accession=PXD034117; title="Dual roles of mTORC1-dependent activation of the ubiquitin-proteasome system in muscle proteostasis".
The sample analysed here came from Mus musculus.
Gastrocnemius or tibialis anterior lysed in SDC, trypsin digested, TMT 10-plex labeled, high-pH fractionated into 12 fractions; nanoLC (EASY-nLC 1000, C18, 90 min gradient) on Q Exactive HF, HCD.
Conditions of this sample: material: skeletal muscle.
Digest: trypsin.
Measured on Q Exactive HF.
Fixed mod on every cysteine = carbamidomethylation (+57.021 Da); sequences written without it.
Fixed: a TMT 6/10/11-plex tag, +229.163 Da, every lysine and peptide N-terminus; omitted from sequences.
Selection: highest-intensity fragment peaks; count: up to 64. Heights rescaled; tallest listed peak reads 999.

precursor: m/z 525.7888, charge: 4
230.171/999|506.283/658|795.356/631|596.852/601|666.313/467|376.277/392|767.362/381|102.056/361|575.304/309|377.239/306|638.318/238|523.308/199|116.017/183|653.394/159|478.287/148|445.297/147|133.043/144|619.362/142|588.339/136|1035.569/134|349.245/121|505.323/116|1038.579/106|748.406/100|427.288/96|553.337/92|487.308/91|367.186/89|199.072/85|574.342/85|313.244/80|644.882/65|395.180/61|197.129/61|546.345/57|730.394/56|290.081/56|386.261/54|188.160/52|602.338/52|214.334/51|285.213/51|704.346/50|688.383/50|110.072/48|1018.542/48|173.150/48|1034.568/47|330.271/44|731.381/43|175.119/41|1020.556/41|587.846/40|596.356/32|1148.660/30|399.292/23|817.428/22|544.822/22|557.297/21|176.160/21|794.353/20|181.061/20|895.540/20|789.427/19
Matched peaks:
m/z 376.277: y1
m/z 505.323: y2
m/z 619.362: y3
m/z 748.406: y4
m/z 553.337: y5++
m/z 596.852: y6++
m/z 653.394: y7++
m/z 575.304: y10+++
m/z 377.239: b1
m/z 506.283: b2
m/z 666.313: b3
m/z 795.356: b4
m/z 487.308: y2-H2O
m/z 602.338: y3-NH3
m/z 730.394: y4-H2O
m/z 731.381: y4-NH3
m/z 544.822: y5-NH3++
m/z 587.846: y6-H2O++
m/z 588.339: y6-NH3++
m/z 644.882: y7-NH3++
m/z 349.245: a1
m/z 478.287: a2
m/z 638.318: a3
m/z 767.362: a4
m/z 290.081: int(EC)
m/z 427.288: int(SK-H2O)
m/z 445.297: int(SK)
m/z 574.342: int(SKE)
m/z 688.383: int(SKEN)
m/z 102.056: immonium E
m/z 133.043: immonium C(cam)
m/z 230.171: tag ion
Peptide: FECEISKENEK
Match probability: 0.99
Next best: -
Modifications: only the fixed ones | Chemical formula: C83[13C]12H153N18[15N]3O29S | Theoretical neutral mass: 2099.1177 Da | Precursor mass error: +4.0 ppm | Bonds covered: 10 of 10 | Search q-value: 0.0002 | Protein match: Titin (Ttn, A2ASS6) | Organism: Mus musculus | Stretches of unproven order: none